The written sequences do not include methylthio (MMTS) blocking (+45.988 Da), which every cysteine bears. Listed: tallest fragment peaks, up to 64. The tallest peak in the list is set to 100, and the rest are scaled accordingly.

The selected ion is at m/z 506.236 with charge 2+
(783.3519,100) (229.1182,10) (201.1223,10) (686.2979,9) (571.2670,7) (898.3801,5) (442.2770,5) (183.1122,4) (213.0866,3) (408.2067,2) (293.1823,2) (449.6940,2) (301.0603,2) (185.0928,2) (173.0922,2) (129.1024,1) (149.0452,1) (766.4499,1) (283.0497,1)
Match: LDPDYSSSK [0.99]
Elemental formula: C43H66N10O18; Monoisotopic mass: 1010.4557 Da; Matched intensity: 89%; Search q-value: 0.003; Protein: Vitellogenin-like (AOXY_G13922, A0AAD8G1Q3); Residues: 20-28; Observed mass: 1010.457 Da
Identified fragments: 783.35 [y7], 229.12 [b2], 201.12 [a2], 686.30 [y6], 571.27 [y5], 898.38 [y8], 213.09 [internal DP], 408.21 [y4], 449.69 [y8^2+], 185.09 [internal DP-CO], 129.10 [y1-H2O]

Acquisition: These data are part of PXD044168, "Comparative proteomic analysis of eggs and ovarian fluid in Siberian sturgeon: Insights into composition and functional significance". The sample was prepared from Acipenser baerii. Enzyme used for proteolysis: trypsin. Analysis was carried out on Orbitrap Exploris 480.